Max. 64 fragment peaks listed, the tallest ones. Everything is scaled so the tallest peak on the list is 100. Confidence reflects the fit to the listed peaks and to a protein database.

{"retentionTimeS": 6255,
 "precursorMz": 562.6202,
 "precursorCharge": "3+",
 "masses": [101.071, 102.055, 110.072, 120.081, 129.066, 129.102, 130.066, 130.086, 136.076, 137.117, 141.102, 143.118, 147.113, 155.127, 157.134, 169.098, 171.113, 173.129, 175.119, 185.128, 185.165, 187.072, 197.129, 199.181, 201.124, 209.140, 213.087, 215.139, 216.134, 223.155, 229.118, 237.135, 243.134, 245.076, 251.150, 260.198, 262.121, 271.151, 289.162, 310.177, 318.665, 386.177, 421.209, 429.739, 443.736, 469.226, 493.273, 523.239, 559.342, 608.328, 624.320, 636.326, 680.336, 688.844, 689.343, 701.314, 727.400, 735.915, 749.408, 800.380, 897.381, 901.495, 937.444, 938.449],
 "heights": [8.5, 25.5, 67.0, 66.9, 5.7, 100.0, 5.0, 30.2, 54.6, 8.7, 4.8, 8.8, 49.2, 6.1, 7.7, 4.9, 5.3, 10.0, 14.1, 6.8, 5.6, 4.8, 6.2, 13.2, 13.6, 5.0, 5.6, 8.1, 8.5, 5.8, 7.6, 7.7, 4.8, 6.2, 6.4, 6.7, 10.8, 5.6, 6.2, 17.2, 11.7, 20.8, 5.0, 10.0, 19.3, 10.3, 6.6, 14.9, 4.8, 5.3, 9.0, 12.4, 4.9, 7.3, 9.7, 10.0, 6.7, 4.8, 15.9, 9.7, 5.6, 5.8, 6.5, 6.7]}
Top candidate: NRN(+0.98)HLLHVFDEYK (75%); else N(+0.98)RNHLLHVFDEYK (25%)
Protein: Annexin A4 (ANXA4, P09525) | Position in protein: 201-213 | Protein's organism: Homo sapiens
What each peak is for the leading candidate: 102.055 -> imm E, 110.072 -> imm H, 120.081 -> imm F, 129.102 -> y1-H2O, 130.086 -> y1-NH3, 136.076 -> imm Y, 147.113 -> y1, 209.140 -> internal HV-CO, 223.155 -> internal HL-CO, 237.135 -> internal HV, 245.076 -> internal DE, 251.150 -> internal HL, 262.121 -> b4²⁺, 271.151 -> b2, 310.177 -> y2, 318.665 -> b5²⁺, 386.177 -> b3, 421.209 -> y3-H2O, 443.736 -> b7²⁺, 469.226 -> y7²⁺, 493.273 -> b8²⁺, 523.239 -> b4, 608.328 -> a5, 624.320 -> b10²⁺, 636.326 -> b5, 680.336 -> b11-NH3²⁺, 688.844 -> b11²⁺, 689.343 -> b11²⁺+i, 701.314 -> y5, 749.408 -> b6, 800.380 -> y6, 937.444 -> y7, 938.449 -> y7+i

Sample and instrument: The sample is from Homo sapiens. Recorded for this sample: material: formalin-fixed paraffin-embedded tumor tissue; clinical group: diffuse large B-cell lymphoma; mixed: patient tumor and super-SILAC cell line standard; extract: tryptic peptides, strong anion exchange fractionation. The peptides come from proteins digested with trypsin. Dissociation method: HCD.